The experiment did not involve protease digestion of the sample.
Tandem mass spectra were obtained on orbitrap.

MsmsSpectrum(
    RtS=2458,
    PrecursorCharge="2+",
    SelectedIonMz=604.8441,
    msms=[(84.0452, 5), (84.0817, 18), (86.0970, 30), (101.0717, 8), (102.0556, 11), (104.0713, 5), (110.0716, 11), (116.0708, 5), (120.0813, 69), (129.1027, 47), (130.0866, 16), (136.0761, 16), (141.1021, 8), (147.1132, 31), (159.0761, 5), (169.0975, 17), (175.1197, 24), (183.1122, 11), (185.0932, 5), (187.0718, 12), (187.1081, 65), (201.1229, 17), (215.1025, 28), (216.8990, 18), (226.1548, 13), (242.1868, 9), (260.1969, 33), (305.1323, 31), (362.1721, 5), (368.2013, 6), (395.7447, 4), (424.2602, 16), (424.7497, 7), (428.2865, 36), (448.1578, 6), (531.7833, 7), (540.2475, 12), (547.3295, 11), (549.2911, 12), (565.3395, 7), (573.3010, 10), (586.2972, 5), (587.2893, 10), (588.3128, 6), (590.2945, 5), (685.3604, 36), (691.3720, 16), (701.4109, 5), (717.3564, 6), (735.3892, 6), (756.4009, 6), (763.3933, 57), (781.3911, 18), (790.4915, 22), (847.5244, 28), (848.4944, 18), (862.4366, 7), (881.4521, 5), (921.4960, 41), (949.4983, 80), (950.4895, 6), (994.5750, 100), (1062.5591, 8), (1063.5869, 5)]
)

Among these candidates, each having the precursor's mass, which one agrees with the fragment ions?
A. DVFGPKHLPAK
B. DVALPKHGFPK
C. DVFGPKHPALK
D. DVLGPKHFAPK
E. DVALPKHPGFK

C, sequence DVFGPKHPALK.

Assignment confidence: 0.99
Assignments: 84.08 = imm. K-NH3 | 86.10 = imm. L/I | 110.07 = imm. H | 120.08 = imm. F | 129.10 = y(1)-H2O | 130.09 = y(1)-NH3 | 141.10 = internal-PA-CO | 147.11 = y(1) | 169.10 = internal-PA | 187.11 = a(2) | 215.10 = b(2) | 226.15 = internal-PK | 242.19 = y(2)-H2O | 260.20 = y(2) | 362.17 = b(3) | 395.74 = y(7)^2 | 424.26 = y(8)^2 | 428.29 = y(4) | 531.78 = b(10)^2 | 547.33 = y(10)^2 | 565.34 = y(5) | 763.39 = b(7)-H2O | 781.39 = b(7) | 790.49 = y(7) | 847.52 = y(8) | 921.50 = a(9) | 949.50 = b(9) | 994.58 = y(9) | 1062.56 = b(10)